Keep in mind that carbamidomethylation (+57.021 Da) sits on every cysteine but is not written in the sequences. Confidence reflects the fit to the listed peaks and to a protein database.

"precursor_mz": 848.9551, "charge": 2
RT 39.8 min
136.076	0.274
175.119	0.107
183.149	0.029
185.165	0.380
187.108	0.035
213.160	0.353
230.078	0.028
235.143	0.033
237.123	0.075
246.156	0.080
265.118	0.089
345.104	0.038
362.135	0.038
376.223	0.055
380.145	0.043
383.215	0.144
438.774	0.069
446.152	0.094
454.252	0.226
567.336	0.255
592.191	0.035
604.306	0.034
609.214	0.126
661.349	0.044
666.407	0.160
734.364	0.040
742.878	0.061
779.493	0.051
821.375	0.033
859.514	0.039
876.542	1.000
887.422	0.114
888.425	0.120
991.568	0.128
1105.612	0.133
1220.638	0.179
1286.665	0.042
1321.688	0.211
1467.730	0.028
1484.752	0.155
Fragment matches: 175.119 y1; 246.156 y2; 383.215 y3; 454.252 y4; 567.336 y5; 666.407 y6; 779.493 y7; 876.542 y8; 438.774 y8++; 991.568 y9; 1105.612 y10; 1220.638 y11; 1321.688 y12; 661.349 y12++; 1484.752 y13; 742.878 y13++; 213.160 b2; 376.223 b3; 821.375 b7; 859.514 y8-NH3; 1467.730 y13-NH3; 734.364 y13-NH3++; 185.165 a2; 230.078 internal DN; 237.123 internal YT-CO; 265.118 internal YT; 345.104 internal DND; 362.135 internal YTD-H2O; 380.145 internal YTD; 446.152 internal TDND; 136.076 Imm-Y
Putative peptide: IVYTDNDPIVLAHAR
ID confidence: 99%
Mods: none
Chemical formula: C76H121N21O23
Monoisotopic mass: 1695.8944 Da
Mass error: +0.7 ppm
Bonds covered: 13 of 14
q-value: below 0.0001
Species: Frankia alni

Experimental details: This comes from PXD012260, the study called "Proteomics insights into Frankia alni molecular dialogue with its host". Sample origin: Frankia alni ACN14a. Sample conditions: strain: ACN14a. Proteolysis was carried out with trypsin. Recorded on Q Exactive.